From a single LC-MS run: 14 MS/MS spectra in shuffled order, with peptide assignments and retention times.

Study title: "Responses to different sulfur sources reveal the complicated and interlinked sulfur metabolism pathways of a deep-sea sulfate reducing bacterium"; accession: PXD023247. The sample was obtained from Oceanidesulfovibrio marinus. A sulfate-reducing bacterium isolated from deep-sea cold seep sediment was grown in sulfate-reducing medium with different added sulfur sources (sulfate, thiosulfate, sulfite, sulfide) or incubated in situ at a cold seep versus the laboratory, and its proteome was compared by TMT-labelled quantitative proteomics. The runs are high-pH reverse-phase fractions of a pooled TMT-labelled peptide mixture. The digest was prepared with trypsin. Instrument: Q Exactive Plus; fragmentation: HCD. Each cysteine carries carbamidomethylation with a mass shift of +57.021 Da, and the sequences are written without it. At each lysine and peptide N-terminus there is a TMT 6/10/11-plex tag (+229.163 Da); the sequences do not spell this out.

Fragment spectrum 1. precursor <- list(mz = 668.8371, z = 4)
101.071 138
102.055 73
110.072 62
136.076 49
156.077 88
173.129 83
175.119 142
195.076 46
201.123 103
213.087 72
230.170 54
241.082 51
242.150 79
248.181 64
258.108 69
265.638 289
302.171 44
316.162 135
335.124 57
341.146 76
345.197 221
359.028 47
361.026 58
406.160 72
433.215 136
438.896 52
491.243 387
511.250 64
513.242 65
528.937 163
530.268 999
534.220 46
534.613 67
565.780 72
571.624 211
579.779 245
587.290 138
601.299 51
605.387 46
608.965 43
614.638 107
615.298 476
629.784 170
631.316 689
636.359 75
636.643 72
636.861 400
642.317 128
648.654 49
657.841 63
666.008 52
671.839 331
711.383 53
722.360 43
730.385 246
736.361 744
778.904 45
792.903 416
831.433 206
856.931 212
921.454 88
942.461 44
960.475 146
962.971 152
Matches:
* DPAGQGHEHAIELQETVTPSGNR, probability 0.99
Explained peaks: imm Q (101.071); imm E (102.055); imm H (110.072); int. TV-CO (173.129); y1 (175.119); int. TV (201.123); whole tag (230.170); int. LQ (242.150); int. QE (258.108); y5++ (265.638); int. TVT (302.171); y6++ (316.162); b1 (345.197); y4 (433.215); b12+++ (491.243); b8++ (511.250); y5-NH3 (513.242); b13+++ (528.937); y5 (530.268); b14+++ (571.624); b9++ (579.779); b15+++ (614.638); b10++ (615.298); y6 (631.316); b11++ (671.839); y7 (730.385); b12++ (736.361); b13++ (792.903); y8 (831.433); b14++ (856.931); b15++ (921.454); y9-H2O (942.461); y9 (960.475); b16-H2O++ (962.971)
RT: 20.6 min

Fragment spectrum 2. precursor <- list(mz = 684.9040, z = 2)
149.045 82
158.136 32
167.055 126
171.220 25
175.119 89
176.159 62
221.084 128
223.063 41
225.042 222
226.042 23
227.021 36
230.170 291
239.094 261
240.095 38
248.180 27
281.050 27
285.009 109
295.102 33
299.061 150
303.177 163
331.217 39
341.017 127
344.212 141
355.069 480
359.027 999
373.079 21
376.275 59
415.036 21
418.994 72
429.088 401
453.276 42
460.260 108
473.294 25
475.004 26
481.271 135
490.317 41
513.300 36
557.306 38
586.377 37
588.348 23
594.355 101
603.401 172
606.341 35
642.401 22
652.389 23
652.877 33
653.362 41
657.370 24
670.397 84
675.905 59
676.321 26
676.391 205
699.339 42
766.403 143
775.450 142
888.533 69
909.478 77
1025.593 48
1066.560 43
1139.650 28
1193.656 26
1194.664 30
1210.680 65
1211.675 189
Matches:
* NHLGDLNK, probability 0.99
Explained peaks: whole tag (230.170); b1 (344.212); y1 (376.275); a2 (453.276); y2-NH3 (473.294); b2 (481.271); y2 (490.317); y7++ (513.300); y3-NH3 (586.377); b3 (594.355); y3 (603.401); p-NH3++ (676.391); b5 (766.403); y5 (775.450); y6 (888.533); y7 (1025.593)
RT: 18.7 min

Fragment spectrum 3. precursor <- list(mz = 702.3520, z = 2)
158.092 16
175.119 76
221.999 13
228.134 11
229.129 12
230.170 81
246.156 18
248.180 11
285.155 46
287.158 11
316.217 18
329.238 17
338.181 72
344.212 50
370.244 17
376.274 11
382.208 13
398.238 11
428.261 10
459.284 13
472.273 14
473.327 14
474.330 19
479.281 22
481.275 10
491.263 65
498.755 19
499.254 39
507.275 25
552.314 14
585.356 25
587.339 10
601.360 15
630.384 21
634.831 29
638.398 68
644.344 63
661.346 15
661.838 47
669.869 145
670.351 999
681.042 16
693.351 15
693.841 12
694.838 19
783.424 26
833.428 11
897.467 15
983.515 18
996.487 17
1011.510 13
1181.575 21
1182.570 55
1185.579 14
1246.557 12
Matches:
* NYYINNM[Oxidation]AR, probability 0.99
Explained peaks: y1-NH3 (158.092); y1 (175.119); int. IN (228.134); y2-NH3 (229.129); whole tag (230.170); y2 (246.156); a1 (316.217); b1 (344.212); a2 (479.281); b2 (507.275); p-CH4SO++ (670.351); p-H2O++ (693.351); p-NH3++ (693.841); b4 (783.424); y7-CH4SO (833.428); b5 (897.467); a6 (983.515); y8-CH4SO (996.487); b6 (1011.510)
RT: 18.3 min

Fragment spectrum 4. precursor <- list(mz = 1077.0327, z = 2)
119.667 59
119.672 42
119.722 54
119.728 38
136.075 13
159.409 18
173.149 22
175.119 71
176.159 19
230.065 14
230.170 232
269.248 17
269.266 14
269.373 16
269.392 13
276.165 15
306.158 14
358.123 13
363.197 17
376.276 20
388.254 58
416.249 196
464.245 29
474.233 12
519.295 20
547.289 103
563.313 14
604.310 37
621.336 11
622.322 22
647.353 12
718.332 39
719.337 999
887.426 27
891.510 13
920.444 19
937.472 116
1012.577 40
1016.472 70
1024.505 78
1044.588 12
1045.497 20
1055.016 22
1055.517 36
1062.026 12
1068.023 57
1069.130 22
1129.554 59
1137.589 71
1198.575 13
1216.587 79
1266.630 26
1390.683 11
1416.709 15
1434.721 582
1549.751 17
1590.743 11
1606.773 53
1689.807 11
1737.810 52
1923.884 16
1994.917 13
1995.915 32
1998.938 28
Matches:
* WMGDPAELSPGGYVTSTR, probability 0.99
Explained peaks: imm Y (136.075); y1 (175.119); whole tag (230.170); y2 (276.165); y3 (363.197); a1 (388.254); b1 (416.249); y4 (464.245); int. PGGYV (474.233); a2 (519.295); b2 (547.289); y5 (563.313); b3 (604.310); b4 (719.337); b6 (887.426); y9-NH3 (920.444); y9 (937.472); b7 (1016.472); y10 (1024.505); p-H2O++ (1068.023); b8 (1129.554); y11 (1137.589); b9-H2O (1198.575); b9 (1216.587); y12 (1266.630); y14-H2O (1416.709); y14 (1434.721); y15 (1549.751); b13 (1590.743); y16 (1606.773); b14 (1689.807); y17 (1737.810)
RT: 43.6 min

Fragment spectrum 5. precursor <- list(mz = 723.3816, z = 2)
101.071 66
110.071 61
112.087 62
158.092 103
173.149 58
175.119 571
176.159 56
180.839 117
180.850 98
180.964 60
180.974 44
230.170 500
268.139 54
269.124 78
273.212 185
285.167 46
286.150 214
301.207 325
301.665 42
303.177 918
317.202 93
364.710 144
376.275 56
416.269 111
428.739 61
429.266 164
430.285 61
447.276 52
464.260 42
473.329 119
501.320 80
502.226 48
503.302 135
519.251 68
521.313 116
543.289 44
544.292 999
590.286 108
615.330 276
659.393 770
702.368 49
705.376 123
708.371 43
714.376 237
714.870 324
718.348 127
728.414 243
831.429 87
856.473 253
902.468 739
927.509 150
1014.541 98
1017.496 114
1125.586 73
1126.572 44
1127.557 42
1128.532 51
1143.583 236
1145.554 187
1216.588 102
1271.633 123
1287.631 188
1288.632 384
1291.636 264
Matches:
* AQDALQASEQR, probability 0.99
Explained peaks: imm Q (101.071); imm R-NH3 (112.087); y1-NH3 (158.092); y1 (175.119); whole tag (230.170); a1 (273.212); y2-H2O (285.167); y2-NH3 (286.150); b1 (301.207); y2 (303.177); b2 (429.266); y4-NH3 (502.226); y4 (519.251); b3 (544.292); y5 (590.286); b4 (615.330); p-H2O++ (714.376); p-NH3++ (714.870); y6 (718.348); b5 (728.414); y7 (831.429); b6 (856.473); y8 (902.468); b7 (927.509); b8 (1014.541); y9 (1017.496); y10-NH3 (1128.532); b9 (1143.583); y10 (1145.554); b10 (1271.633)
RT: 14.6 min

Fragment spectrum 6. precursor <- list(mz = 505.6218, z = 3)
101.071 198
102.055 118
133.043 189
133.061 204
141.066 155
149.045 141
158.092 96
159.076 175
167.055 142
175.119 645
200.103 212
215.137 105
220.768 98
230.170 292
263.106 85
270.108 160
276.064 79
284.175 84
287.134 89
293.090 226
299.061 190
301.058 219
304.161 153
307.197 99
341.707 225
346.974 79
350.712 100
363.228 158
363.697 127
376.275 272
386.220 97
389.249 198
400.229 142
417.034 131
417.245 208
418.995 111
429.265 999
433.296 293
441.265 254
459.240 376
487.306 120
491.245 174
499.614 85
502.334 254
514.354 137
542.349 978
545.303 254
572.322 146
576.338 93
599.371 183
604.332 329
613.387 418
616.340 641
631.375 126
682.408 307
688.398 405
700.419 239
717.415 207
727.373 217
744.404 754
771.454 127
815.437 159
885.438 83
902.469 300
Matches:
* AQLASAQAQLER, probability 0.99
Explained peaks: imm Q (101.071); imm E (102.055); int. AS-H2O (141.066); y1-NH3 (158.092); int. AS (159.076); y1 (175.119); int. AQ (200.103); whole tag (230.170); y2-NH3 (287.134); y2 (304.161); y6-H2O++ (363.697); y3 (417.245); b2 (429.265); p-H2O+++ (499.614); a3 (514.354); b3 (542.349); y4 (545.303); b4 (613.387); y5 (616.340); b5-H2O (682.408); b5 (700.419); y6-NH3 (727.373); y6 (744.404); b6 (771.454); y7 (815.437); y8-NH3 (885.438); y8 (902.469)
RT: 24.0 min

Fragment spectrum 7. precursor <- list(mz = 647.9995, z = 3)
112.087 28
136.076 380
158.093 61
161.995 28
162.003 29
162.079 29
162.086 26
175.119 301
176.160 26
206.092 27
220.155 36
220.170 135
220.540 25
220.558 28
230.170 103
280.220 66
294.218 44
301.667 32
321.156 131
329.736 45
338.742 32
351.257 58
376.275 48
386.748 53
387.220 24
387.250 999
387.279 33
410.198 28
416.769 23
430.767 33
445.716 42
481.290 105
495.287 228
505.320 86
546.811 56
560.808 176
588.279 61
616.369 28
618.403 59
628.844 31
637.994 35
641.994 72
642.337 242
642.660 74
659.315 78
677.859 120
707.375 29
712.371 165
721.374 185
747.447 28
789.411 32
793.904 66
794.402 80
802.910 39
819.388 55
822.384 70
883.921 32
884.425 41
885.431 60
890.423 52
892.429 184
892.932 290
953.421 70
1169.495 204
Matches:
* KADSEMYASYYR, probability 0.99
Explained peaks: imm R-NH3 (112.087); imm Y (136.076); y1-NH3 (158.093); y1 (175.119); whole tag (230.170); b1++ (294.218); y2-NH3 (321.156); b2++ (329.736); b3++ (387.250); b4++ (430.767); b5++ (495.287); b6++ (560.808); y4 (588.279); p-H2O+++ (641.994); b7++ (642.337); y5 (659.315); b8++ (677.859); b9-H2O++ (712.371); b9++ (721.374); b10-H2O++ (793.904); b10-H2O++ 13C (794.402); b10++ (802.910); y6 (822.384); y7 (953.421); y9 (1169.495)
RT: 23.5 min

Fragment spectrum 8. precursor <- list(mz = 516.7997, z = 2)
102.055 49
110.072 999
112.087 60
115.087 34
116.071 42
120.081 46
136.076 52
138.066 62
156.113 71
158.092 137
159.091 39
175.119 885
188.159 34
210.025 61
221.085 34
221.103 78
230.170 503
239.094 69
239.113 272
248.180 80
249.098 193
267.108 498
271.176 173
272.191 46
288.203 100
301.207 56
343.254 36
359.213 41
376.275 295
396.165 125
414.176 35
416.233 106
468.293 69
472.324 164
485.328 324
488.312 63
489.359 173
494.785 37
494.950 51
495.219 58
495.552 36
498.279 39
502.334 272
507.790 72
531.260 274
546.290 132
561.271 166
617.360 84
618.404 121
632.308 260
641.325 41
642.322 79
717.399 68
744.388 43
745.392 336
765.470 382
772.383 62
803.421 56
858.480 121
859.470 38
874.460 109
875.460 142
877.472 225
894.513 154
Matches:
* ADDTIIR, probability 0.99
Explained peaks: imm R-NH3 (112.087); y1-NH3 (158.092); y1 (175.119); whole tag (230.170); y2-NH3 (271.176); y2 (288.203); b1 (301.207); b2 (416.233); y4 (502.334); p-H2O++ (507.790); b3 (531.260); y5 (617.360); b4 (632.308); a5 (717.399); b5 (745.392); b6 (858.480)
RT: 19.7 min

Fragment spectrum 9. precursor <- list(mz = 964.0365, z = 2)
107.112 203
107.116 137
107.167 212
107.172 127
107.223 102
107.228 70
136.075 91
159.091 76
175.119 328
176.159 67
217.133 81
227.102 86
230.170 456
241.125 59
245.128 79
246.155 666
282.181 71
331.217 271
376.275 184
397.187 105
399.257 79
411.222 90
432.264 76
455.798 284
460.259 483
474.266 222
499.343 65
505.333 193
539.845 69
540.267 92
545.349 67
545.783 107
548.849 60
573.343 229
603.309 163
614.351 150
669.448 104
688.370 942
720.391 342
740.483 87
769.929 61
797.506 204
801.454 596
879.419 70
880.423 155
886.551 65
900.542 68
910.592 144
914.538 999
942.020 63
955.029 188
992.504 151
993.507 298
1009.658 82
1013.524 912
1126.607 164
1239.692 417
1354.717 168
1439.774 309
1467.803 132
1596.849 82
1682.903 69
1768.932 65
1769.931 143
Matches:
* TEIDLIPLAEEVEAR, probability 0.99
Explained peaks: y1 (175.119); whole tag (230.170); y2 (246.155); int. PLA (282.181); b1 (331.217); int. PLAE (411.222); a2 (432.264); b2 (460.259); y4 (474.266); int. PLAEE (540.267); a3 (545.349); b3 (573.343); y5 (603.309); b4 (688.370); b5 (801.454); b6 (914.538); p-H2O++ (955.029); y9 (1013.524); y10 (1126.607); y11 (1239.692); y12 (1354.717); y13 (1467.803); y14 (1596.849)
RT: 54.0 min

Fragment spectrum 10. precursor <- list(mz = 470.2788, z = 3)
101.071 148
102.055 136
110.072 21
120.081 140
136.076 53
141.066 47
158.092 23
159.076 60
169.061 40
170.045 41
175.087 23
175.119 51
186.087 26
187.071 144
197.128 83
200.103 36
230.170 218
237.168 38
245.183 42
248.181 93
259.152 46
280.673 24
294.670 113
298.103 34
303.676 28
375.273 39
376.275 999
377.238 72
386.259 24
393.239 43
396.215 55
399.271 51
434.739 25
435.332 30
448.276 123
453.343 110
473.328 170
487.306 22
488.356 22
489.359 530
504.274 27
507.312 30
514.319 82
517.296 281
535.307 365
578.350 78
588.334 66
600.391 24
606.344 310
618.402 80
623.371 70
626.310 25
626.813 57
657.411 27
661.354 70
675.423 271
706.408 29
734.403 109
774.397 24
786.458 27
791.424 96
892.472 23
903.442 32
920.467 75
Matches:
* FASAQGEIK, probability 0.99
Explained peaks: imm Q (101.071); imm E (102.055); imm F (120.081); int. AS-H2O (141.066); int. QG-CO (158.092); int. AS (159.076); int. GE-H2O (169.061); int. QG (186.087); int. GE (187.071); int. AQ (200.103); whole tag (230.170); y2++ (245.183); y1 (376.275); b1 (377.238); y5-H2O++ (393.239); b2 (448.276); y2 (489.359); a3 (507.312); b3-H2O (517.296); b3 (535.307); a4 (578.350); b4-H2O (588.334); y3-H2O (600.391); b4 (606.344); y3 (618.402); y4-H2O (657.411); y4 (675.423); a5 (706.408); b5 (734.403); b6-NH3 (774.397); y5-NH3 (786.458); b6 (791.424); a7 (892.472); b7-NH3 (903.442); b7 (920.467)
RT: 28.0 min

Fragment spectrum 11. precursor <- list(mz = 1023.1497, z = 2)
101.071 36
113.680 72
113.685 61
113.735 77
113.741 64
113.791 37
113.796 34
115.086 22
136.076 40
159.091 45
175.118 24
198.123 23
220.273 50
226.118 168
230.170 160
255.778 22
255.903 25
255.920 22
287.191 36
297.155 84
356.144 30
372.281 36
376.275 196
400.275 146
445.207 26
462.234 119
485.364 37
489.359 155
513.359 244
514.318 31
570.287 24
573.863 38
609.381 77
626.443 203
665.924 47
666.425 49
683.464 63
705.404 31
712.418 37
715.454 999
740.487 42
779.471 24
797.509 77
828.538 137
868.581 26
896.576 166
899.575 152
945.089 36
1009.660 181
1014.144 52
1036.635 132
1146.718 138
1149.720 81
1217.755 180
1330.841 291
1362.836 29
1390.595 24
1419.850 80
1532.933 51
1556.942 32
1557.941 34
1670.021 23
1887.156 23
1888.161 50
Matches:
* GLILGGGVIHAIPELK, probability 0.99
Explained peaks: whole tag (230.170); b1 (287.191); a2 (372.281); y1 (376.275); b2 (400.275); a3 (485.364); y2 (489.359); b3 (513.359); b10++ (573.863); b11++ (609.381); b4 (626.443); b12++ (665.924); b12++ 13C (666.425); b5 (683.464); y4 (715.454); b6 (740.487); b7 (797.509); y5 (828.538); a8 (868.581); b8 (896.576); y6 (899.575); b9 (1009.660); p-H2O++ (1014.144); y7 (1036.635); b10 (1146.718); y8 (1149.720); b11 (1217.755); b12 (1330.841); y11 (1362.836); y12 (1419.850); y13 (1532.933); b14 (1556.942); b14 13C (1557.941); b15 (1670.021)
RT: 52.2 min

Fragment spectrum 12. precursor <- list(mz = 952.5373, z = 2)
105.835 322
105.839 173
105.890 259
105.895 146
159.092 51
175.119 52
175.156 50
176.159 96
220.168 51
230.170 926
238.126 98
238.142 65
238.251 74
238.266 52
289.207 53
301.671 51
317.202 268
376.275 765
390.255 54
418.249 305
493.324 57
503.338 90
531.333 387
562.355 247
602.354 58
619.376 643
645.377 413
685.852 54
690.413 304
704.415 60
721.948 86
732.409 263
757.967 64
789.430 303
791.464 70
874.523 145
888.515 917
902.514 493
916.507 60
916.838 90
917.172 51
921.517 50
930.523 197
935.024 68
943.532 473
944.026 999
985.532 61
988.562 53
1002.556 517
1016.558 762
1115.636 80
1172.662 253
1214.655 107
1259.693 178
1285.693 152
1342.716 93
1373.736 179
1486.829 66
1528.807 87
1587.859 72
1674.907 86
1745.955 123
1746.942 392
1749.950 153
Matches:
* STLNSGINPTAGWK, probability 0.99
Explained peaks: imm W (159.092); whole tag (230.170); a1 (289.207); b1 (317.202); y1 (376.275); a2 (390.255); b2 (418.249); a3 (503.338); b3 (531.333); y2 (562.355); y3-NH3 (602.354); y3 (619.376); b4 (645.377); y4 (690.413); a5 (704.415); b5 (732.409); b6 (789.430); y5 (791.464); a7 (874.523); y6 (888.515); b7 (902.514); p-H2O++ (943.532); p-NH3++ (944.026); y7-NH3 (985.532); a8 (988.562); y7 (1002.556); b8 (1016.558); y8 (1115.636); y9 (1172.662); b10 (1214.655); y10 (1259.693); b11 (1285.693); b12 (1342.716); y11 (1373.736); y12 (1486.829); b13 (1528.807); y13 (1587.859)
RT: 37.6 min

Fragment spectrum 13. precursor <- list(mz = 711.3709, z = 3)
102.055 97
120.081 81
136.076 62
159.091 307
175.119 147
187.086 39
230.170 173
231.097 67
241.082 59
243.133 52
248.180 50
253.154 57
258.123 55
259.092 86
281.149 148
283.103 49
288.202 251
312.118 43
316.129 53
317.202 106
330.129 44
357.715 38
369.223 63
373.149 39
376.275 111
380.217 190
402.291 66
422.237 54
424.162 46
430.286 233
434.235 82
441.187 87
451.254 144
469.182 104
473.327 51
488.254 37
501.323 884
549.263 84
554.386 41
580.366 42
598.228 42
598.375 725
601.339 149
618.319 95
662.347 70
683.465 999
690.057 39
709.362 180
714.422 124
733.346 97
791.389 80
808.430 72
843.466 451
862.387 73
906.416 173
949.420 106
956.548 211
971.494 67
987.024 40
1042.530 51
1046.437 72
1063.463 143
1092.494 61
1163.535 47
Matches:
* EEILELLNSEDSQDIR, probability 0.99
Explained peaks: imm E (102.055); y1 (175.119); whole tag (230.170); y2 (288.202); b2 (488.254); b3 (601.339); y5 (618.319); b4 (714.422); y6 (733.346); b5 (843.466); y7 (862.387); y8 (949.420); b6 (956.548); y9-NH3 (1046.437); y9 (1063.463)
RT: 51.2 min

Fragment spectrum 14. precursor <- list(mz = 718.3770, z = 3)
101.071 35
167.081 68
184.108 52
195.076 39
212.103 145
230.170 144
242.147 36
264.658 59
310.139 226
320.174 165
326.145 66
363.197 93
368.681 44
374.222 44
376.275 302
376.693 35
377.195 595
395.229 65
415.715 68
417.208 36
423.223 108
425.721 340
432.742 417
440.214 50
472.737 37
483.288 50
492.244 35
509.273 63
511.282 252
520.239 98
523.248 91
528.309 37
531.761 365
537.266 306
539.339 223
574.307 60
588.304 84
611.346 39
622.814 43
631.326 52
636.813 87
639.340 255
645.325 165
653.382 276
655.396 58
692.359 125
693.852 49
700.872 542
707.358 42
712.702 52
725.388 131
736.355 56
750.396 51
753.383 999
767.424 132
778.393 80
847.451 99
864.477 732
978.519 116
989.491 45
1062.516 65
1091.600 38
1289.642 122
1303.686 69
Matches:
* GSHQNPPDLNPNNYK, probability 0.99
Explained peaks: imm Q (101.071); int. NP-CO (184.108); int. NP (212.103); whole tag (230.170); int. PPD (310.139); b4++ (320.174); int. NPN (326.145); b5-NH3++ (368.681); b2 (374.222); y1 (376.275); b5++ (377.195); b6-NH3++ (417.208); int. PPDL (423.223); b6++ (425.721); y5++ (432.742); int. PDLN (440.214); a3 (483.288); b3 (511.282); b8-NH3++ (523.248); b8++ (531.761); int. PPDLN (537.266); y2 (539.339); b9++ (588.304); a4 (611.346); b10-NH3++ (636.813); b4 (639.340); b10++ (645.325); y3 (653.382); y10-NH3++ (692.359); b11++ (693.852); y10++ (700.872); p-NH3+++ (712.702); a5 (725.388); b5-NH3 (736.355); y4-NH3 (750.396); b5 (753.383); y4 (767.424); y5-NH3 (847.451); y5 (864.477); y6 (978.519); b8 (1062.516); y7 (1091.600); b10 (1289.642); y9 (1303.686)
RT: 22.3 min